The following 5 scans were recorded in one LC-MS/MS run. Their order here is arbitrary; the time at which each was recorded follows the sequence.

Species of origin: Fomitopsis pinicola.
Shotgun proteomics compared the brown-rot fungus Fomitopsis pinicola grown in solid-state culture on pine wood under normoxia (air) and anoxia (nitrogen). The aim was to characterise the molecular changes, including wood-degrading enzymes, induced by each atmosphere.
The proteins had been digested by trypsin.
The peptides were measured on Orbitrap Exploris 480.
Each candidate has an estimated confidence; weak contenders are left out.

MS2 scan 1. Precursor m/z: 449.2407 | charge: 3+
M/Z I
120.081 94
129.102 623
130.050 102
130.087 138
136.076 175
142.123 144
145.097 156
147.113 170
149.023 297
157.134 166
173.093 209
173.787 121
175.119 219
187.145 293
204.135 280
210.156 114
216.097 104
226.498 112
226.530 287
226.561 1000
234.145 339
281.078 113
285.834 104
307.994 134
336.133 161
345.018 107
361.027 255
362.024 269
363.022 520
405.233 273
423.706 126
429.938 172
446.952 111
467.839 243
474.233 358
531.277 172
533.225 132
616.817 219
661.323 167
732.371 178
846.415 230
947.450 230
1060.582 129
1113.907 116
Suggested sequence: ITALTNAKDNER
Match confidence: 99%
Other possibilities: none
Peak annotations:
mz,ion
175.119,y1
533.225,y4
661.323,y5
732.371,y6
846.415,y7
423.706,y7²⁺
947.450,y8
474.233,y8²⁺
616.817,y11²⁺
187.145,a2
Eluted at 15.8 min

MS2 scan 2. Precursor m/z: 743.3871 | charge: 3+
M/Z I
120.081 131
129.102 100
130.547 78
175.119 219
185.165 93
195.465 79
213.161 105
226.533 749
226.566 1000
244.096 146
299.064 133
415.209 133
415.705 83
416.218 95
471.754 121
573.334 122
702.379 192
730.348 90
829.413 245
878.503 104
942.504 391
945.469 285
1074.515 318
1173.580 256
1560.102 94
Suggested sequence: M[Oxidation]VKPEEVLIVENEEGEIVR
Match confidence: 99%
Other possibilities: none
Peak annotations:
mz,ion
175.119,y1
573.334,y5
702.379,y6
416.218,y7²⁺
945.469,y8
1074.515,y9
1173.580,y10
730.348,b6
829.413,b7
415.209,b7²⁺
942.504,b8
471.754,b8²⁺
878.503,b8-CH4SO
185.165,int. VL-CO
213.161,int. VL
244.096,int. EN
Eluted at 64.5 min

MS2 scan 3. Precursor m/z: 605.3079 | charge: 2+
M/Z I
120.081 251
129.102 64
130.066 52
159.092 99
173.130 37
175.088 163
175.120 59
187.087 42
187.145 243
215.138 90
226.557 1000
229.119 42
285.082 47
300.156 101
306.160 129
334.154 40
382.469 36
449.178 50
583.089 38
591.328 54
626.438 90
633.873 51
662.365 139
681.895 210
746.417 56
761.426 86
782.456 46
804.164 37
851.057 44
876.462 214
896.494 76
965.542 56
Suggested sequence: FWDVALTAMR
Match confidence: 99%
Other possibilities: none
Peak annotations:
mz,ion
175.120,y1
306.160,y2
591.328,y5
662.365,y6
761.426,y7
876.462,y8
334.154,b2
449.178,b3
120.081,F immonium
159.092,W immonium
Eluted at 80.5 min

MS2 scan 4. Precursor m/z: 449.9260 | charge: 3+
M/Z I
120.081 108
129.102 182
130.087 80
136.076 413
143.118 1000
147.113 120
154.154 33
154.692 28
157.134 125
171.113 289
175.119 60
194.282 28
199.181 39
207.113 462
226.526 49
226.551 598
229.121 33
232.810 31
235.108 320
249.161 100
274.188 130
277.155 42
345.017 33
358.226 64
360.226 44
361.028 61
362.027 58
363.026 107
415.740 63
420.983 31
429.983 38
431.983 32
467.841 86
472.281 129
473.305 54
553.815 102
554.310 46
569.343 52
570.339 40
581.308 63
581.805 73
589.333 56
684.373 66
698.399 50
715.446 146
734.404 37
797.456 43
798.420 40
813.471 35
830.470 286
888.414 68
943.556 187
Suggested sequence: AVAYLDGGKINVK
Match confidence: 99%
Other possibilities: none
Peak annotations:
mz,ion
147.113,y1
360.226,y3
473.305,y4
715.446,y7
358.226,y7²⁺
830.470,y8
415.740,y8²⁺
943.556,y9
472.281,y9²⁺
553.815,y10²⁺
589.333,y11²⁺
171.113,b2
129.102,y1-H2O
130.087,y1-NH3
143.118,a2
207.113,int. AY-CO
235.108,int. AY
249.161,int. YL-CO
277.155,int. YL
136.076,Y immonium
Eluted at 38.3 min

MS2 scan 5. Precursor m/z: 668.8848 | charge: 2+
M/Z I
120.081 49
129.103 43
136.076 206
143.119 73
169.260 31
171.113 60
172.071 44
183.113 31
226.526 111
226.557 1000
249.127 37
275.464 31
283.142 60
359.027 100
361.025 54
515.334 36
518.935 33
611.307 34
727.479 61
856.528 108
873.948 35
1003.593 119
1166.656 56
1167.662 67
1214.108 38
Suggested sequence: AVYFELVQVLR
Match confidence: 99%
Other possibilities: none
Peak annotations:
mz,ion
515.334,y4
727.479,y6
856.528,y7
1003.593,y8
1166.656,y9
171.113,b2
143.119,a2
120.081,F immonium
136.076,Y immonium
1167.662,y9 isotope
Eluted at 90.3 min